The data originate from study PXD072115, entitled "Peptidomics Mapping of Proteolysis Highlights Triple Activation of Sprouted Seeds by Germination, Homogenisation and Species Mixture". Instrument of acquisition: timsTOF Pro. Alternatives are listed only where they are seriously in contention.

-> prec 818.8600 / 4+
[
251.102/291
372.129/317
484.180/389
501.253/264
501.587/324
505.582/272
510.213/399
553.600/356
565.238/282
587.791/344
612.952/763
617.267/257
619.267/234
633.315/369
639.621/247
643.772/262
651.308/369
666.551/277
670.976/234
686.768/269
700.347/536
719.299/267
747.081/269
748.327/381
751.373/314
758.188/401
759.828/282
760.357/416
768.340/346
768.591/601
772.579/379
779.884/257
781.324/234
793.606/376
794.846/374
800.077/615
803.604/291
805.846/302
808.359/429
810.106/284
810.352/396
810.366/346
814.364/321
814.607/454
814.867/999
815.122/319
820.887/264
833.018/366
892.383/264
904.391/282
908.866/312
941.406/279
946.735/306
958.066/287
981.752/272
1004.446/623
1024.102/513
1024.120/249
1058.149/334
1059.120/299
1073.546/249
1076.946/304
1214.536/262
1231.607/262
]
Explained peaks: y15 2+ (700.347), y21 2+ (1004.446), y33 3+ (1024.120), y33 4+ (768.340), y34 4+ +T (793.606), b5 (510.213), b7 +TH (748.327), b16 2+ (719.299), y9-NH3 (760.357), precursor-H2O 4+ (814.364), precursor-NH3 4+ (814.607), y33 4+ M+1 (768.591)
Top candidate: TTSYGTHTGSGGGTGDDYGTHNTRGGGGMTGAVGK
How sure: weak
Close rivals: none close
Precursor neutral mass: 3271.411 Da